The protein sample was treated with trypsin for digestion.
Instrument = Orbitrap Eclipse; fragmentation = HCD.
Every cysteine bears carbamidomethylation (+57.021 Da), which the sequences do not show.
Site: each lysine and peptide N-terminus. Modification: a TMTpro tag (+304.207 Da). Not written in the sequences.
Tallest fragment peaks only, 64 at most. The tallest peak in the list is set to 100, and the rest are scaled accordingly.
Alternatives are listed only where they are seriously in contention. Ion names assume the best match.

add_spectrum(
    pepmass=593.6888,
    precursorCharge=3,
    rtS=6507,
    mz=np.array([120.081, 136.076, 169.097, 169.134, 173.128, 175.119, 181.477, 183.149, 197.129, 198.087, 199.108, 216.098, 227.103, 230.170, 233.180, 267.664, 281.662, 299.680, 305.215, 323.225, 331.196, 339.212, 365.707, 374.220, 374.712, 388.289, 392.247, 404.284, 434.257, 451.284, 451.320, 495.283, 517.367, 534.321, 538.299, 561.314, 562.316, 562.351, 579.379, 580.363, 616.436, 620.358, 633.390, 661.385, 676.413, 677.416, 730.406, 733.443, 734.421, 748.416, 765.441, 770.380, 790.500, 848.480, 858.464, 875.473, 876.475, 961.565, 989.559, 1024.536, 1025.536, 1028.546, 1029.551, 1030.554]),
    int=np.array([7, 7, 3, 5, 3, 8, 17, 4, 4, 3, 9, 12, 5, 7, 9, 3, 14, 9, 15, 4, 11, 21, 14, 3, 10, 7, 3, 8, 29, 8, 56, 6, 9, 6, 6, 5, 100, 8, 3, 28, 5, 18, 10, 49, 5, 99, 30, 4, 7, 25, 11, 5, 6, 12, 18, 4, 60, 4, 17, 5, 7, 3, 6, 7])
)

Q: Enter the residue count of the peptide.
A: It contains 10 residues.

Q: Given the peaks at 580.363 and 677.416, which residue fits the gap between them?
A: A gap of 97.053 fits proline (P), residue mass 97.053.

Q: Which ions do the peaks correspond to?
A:
198.087 internal SQ-H2O
199.108 internal PE-CO
216.098 internal SQ
227.103 internal PE
305.215 whole tag
339.212 y3 2+
434.257 b1
451.320 y1
534.321 a2
562.316 b2
562.351 y2-H2O
580.363 y2
633.390 a3
661.385 b3
677.416 y3
730.406 b4-H2O
748.416 b4
790.500 y4
848.480 a5
858.464 b5-H2O
876.475 b5
961.565 a6
989.559 b6

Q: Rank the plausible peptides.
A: EQVSQLLPEK, probability 99%

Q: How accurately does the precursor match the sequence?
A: From the calculated m/z, 593.6884, an error of +0.6 ppm follows.

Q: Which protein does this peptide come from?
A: Deoxynucleoside triphosphate triphosphohydrolase SAMHD1 (Samhd1, Q60710, Mus musculus), residues 577 to 586.